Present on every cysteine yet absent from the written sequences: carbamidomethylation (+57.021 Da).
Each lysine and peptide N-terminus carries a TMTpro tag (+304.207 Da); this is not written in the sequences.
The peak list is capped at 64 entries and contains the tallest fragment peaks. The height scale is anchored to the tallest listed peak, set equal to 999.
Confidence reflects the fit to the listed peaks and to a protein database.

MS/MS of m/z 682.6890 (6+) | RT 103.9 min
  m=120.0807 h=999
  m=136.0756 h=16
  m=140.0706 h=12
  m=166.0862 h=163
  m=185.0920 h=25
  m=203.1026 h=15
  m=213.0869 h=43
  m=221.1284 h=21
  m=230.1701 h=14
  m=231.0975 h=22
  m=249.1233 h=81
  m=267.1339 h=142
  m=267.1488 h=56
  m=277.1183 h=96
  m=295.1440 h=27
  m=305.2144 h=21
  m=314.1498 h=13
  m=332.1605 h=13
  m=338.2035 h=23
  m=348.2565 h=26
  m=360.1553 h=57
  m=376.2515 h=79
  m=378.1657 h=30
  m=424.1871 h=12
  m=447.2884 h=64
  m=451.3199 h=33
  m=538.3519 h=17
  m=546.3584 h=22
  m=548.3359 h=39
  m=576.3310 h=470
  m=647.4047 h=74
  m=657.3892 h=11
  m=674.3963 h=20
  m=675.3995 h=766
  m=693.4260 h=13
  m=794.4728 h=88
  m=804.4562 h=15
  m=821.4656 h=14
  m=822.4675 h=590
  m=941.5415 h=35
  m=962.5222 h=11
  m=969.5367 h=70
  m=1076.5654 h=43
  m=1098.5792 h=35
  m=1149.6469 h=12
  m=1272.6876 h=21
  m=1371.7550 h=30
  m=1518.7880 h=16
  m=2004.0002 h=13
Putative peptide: SAIRDDNPVVM[Oxidation]LENELMYGVAFELPTEAQSK 0.85
Modifications: oxidation on M11
Formula: C167[13C]14H290N40[15N]4O58S2
Intensity explained: 27%
Cleavages seen: 8 of 30
Protein: Pyruvate dehydrogenase E1 component subunit beta, mitochondrial (Pdhb, P49432)
Organism: Rattus norvegicus
Measured neutral mass: 4090.090 Da
Residues the ladder does not order: S1-D6, P8-V9, L12-E15, L16-Q29
Interpreted peaks: 120.0807 Imm-F; 136.0756 Imm-Y; 305.2144 whole tag; 451.3199 y1; 538.3519 y2; 962.5222 b6; 1076.5654 b7; 1272.6876 b9; 1371.7550 b10; 1518.7880 b11; 2004.0002 b15

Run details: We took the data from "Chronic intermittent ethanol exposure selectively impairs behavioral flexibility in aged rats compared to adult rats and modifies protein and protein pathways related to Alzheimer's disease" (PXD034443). This one is from Rattus norvegicus. Sample details: material: hippocampus; time: aged (70 weeks old at start); tmt mix: ethanol gavage and water gavage rats; fraction: 23. The proteins had been digested by trypsin. Instrument of acquisition: Q Exactive HF.